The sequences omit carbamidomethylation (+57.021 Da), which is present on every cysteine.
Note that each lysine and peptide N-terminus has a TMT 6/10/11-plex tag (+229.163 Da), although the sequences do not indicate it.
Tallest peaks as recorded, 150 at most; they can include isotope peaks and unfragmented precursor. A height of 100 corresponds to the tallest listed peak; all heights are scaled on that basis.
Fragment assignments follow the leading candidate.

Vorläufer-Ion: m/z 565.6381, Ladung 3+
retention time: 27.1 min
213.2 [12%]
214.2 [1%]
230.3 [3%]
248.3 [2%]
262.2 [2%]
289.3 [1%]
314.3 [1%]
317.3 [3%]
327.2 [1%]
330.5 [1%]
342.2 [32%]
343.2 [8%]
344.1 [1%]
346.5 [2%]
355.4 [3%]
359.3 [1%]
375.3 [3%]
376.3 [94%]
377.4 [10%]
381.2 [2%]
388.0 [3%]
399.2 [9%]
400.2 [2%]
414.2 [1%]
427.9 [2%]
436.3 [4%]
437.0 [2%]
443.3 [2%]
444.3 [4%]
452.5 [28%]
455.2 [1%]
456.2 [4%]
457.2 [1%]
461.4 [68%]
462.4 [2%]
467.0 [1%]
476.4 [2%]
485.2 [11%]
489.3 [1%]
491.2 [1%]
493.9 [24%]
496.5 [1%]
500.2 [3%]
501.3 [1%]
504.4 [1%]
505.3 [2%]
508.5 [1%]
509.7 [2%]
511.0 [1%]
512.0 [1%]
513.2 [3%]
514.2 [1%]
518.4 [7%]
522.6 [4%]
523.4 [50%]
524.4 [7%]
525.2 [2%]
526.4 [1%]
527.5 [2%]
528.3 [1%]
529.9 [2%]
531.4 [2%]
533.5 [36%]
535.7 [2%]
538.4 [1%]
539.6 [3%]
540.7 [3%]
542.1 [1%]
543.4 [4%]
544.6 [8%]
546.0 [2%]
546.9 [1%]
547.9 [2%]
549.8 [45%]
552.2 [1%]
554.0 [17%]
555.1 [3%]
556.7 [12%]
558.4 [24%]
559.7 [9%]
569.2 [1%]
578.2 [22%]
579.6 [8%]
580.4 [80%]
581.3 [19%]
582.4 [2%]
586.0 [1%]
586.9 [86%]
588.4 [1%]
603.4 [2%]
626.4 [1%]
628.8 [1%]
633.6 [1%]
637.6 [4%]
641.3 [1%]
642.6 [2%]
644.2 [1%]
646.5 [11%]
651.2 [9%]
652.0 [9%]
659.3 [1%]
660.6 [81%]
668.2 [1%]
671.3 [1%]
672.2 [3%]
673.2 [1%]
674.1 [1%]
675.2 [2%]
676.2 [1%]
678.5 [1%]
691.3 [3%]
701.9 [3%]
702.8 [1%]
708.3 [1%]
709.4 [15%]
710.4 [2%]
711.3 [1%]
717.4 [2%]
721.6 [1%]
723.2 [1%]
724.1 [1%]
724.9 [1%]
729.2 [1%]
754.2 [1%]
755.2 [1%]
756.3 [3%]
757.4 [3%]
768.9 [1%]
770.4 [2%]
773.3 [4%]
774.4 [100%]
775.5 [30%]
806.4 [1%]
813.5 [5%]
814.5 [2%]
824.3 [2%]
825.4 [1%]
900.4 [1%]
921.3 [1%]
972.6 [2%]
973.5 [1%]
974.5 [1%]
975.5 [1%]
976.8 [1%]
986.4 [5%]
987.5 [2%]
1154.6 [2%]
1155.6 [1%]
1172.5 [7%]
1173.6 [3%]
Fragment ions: 376.3: y1 +K | 523.4: y2 +F | 580.4: y3 +G | 709.4: y4 +E | 824.3: y5 +D | 461.4: y6^2+ +P | 518.4: y7^2+ +N | 444.3: b2 +IT | 774.4: b5 +SEN | 388.0: b5^2+ | 436.3: b6^2+ +P | 986.4: b7 +D | 493.9: b7^2+ | 558.4: b8^2+ +E | 1172.5: b9 +G | 586.9: b9^2+ | 452.5: y6-H2O^2+ | 651.2: b10-H2O^2+ | 485.2: b7-H2O^2+ or b7-NH3^2+ | 660.6: b10^2+ or b4 | 559.7: p-H2O^3+ | 377.4: y1 M+1 | 524.4: y2 M+1 | 581.3: y3 M+1 | 710.4: y4 M+1 | 775.5: b5 M+1 | 825.4: y5 M+1 | 987.5: b7 M+1 | 1173.6: b9 M+1
Putative peptide: ITSENPDEGFK
Assignment confidence: very high, 99%
Lower-ranked matches: nothing close
Mods: only the fixed ones; Elemental formula: C69[13C]8H121N15[15N]2O25; Monoisotopic mass: 1693.8929 Da; Precursor error: -0.2 ppm; Bond coverage: 8 of 10

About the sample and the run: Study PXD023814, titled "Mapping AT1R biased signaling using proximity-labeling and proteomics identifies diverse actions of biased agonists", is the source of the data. Derived from Homo sapiens. Sample conditions: material: cells (streptavidin-enriched proximity-labeled proteins); genotype: doxycycline-inducible AT1R-APEX overexpression; extract: biotin-streptavidin enrichment; method: TMT multiplexed labeling, Orbitrap. The sample was digested using trypsin. Fragmentation mode: CID. Fragments were measured at unit resolution, so match them within 0.5 m/z.